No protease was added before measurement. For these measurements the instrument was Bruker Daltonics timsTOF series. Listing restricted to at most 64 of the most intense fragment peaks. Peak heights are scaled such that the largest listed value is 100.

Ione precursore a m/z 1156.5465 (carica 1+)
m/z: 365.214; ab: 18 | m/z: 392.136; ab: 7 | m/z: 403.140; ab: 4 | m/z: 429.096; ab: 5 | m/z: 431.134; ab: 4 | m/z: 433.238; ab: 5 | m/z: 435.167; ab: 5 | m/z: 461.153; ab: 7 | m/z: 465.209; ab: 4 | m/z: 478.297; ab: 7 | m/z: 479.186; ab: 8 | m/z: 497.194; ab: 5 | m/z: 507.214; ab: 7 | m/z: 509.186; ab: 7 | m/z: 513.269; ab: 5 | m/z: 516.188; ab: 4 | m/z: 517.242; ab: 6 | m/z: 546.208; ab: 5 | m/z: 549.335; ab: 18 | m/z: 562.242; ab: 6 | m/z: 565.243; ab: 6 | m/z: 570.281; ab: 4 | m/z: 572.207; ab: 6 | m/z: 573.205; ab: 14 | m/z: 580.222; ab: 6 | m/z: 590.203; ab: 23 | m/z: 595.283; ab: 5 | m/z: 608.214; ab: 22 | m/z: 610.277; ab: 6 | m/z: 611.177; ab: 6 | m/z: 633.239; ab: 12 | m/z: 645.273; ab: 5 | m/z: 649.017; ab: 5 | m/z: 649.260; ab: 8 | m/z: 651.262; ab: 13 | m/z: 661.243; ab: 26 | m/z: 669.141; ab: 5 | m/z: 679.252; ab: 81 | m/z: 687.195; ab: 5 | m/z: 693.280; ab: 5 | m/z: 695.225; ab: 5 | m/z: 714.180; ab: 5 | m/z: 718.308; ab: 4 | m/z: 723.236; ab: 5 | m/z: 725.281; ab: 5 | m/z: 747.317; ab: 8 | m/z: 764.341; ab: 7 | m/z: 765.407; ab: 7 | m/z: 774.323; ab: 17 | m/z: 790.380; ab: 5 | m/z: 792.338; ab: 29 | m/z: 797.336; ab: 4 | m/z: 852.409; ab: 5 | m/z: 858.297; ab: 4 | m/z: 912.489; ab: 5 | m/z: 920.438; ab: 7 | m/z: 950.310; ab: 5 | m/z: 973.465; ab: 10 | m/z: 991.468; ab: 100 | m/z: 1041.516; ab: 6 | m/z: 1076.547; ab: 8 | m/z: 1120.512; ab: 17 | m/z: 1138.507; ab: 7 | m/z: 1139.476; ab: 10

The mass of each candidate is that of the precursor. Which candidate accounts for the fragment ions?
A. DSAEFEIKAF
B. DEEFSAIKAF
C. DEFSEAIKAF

It is C, DEFSEAIKAF. The b and y ions that match come to 8 for A, 10 for B and 12 for C.

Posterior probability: 0.99
Fragment assignments:
365.214 y3
392.136 b3
478.297 y4
549.335 y5
580.222 a5
590.203 b5-H2O
608.214 b5
651.262 a6
661.243 b6-H2O
679.252 b6
764.341 a7
765.407 y7
774.323 b7-H2O
792.338 b7
912.489 y8
920.438 b8
973.465 b9-H2O
991.468 b9
1041.516 y9